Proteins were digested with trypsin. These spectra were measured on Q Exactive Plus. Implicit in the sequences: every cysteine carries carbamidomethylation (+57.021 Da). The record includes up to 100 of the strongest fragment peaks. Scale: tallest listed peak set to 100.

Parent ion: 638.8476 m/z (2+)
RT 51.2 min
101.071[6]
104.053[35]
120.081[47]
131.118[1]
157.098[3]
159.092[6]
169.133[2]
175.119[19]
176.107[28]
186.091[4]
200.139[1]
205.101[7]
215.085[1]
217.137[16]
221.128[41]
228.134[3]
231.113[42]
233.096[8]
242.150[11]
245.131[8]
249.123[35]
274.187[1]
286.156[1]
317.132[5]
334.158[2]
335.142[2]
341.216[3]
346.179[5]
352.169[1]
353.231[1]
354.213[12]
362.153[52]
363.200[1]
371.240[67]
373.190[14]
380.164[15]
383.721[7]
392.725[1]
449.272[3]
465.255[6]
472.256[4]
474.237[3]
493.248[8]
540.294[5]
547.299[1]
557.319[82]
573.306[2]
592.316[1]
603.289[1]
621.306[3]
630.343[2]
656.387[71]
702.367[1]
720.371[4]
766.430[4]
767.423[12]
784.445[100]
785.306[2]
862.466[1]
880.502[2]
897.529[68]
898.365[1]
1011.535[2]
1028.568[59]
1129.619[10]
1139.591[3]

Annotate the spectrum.
y1 at 175.119, y2 at 274.187, y3 at 371.240, y4 at 557.319, y5 at 656.387, y6 at 784.445, y6^2+ at 392.725, y7 at 897.529, y7^2+ at 449.272, y8 at 1028.568, y9 at 1129.619, b2 at 249.123, b3 at 380.164, b4 at 493.248, b5 at 621.306, b6 at 720.371, y3-18 at 353.231, y3-17 at 354.213, y4-17 at 540.294, y6-17 at 767.423, y7-17 at 880.502, y8-17 at 1011.535, b2-18 at 231.113, b3-18 at 362.153, b5-18 at 603.289, b6-18 at 702.367, a2 at 221.128, a3 at 352.169, a4 at 465.255, int(QV-28) at 200.139, int(TM-28) at 205.101, int(TM-18) at 215.085, int(ML-28) at 217.137, int(QV) at 228.134, int(TM) at 233.096, int(LQ) at 242.150, int(ML) at 245.131, int(VW) at 286.156, int(LQV) at 341.216, int(TML) at 346.179, int(MLQ) at 373.190, int(MLQV) at 472.256, int(TMLQ) at 474.237, immonium Q at 101.071, immonium M at 104.053, immonium F at 120.081, immonium W at 159.092

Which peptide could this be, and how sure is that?
FTMLQVWPVR
P(correct): 0.99

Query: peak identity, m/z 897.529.
mz=897.529; ion=y7; description=the last 7 residues (LQVWPVR), charge 1+

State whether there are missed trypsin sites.
No, none.

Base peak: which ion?
The signal at m/z 784.445 corresponds to y6, namely the last 6 residues (QVWPVR), charge 1+.